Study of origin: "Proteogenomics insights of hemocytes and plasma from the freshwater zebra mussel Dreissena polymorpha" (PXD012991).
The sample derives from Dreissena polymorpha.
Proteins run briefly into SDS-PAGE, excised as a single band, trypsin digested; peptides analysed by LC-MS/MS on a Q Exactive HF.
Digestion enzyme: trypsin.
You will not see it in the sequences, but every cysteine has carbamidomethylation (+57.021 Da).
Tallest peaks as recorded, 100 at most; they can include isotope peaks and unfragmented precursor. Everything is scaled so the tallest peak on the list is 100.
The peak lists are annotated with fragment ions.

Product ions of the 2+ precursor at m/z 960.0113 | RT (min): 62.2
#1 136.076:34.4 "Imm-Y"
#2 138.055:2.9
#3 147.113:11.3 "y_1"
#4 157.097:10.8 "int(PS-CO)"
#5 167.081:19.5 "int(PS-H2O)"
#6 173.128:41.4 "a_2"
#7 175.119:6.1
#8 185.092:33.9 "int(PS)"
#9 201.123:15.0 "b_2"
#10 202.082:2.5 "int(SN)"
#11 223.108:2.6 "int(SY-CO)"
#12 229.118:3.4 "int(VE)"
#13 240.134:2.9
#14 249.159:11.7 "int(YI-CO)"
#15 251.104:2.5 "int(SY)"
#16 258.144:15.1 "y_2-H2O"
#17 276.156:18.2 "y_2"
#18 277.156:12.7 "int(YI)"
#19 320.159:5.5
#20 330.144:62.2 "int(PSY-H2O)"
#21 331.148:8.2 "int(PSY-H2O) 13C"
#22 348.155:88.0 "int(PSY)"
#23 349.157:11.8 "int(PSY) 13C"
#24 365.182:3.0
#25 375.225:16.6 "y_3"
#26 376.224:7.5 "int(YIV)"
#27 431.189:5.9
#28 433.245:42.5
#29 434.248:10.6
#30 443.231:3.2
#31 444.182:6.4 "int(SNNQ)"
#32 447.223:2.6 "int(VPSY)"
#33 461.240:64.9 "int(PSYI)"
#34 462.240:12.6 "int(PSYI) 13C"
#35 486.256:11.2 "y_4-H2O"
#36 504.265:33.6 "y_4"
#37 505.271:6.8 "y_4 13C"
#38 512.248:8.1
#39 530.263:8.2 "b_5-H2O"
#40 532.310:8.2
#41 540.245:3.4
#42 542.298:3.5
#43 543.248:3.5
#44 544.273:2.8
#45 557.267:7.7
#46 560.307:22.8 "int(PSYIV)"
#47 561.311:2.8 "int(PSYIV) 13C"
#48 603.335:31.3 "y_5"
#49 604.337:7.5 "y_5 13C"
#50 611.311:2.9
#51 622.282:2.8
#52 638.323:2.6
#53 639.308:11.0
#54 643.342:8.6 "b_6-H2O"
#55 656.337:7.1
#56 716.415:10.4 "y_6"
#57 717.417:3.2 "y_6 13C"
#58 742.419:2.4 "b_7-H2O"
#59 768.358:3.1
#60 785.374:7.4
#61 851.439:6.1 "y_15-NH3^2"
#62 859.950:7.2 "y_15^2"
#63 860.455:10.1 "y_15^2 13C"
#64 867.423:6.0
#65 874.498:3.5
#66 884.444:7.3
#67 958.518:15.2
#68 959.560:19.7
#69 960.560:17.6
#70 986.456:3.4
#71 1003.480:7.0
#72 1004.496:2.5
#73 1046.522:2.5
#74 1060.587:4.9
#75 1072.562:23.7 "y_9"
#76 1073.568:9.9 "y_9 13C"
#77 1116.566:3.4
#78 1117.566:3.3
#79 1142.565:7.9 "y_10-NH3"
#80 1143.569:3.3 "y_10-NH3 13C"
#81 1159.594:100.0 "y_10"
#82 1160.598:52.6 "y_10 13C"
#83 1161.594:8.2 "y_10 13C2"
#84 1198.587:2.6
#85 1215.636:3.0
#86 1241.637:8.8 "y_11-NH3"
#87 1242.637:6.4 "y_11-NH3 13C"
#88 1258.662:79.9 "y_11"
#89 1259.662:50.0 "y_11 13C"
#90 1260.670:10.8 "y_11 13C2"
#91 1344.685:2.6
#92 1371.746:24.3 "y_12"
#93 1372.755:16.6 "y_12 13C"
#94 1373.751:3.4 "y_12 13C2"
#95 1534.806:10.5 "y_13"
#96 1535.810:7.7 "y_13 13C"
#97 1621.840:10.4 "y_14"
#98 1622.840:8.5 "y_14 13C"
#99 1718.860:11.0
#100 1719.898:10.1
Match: TVPSYIVSNNQIVEVEK
Chance of being right: 99%
Runners-up: none in contention
Modifications: none | Theoretical neutral mass: 1918.0048 Da | Mass error: +1.7 ppm | Share of listed intensity explained: 80% | Bonds covered: 13 of 16 | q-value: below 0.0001 | Observed mass: 1918.008 Da | Residues the ladder does not order: T1-V2, N9-Q11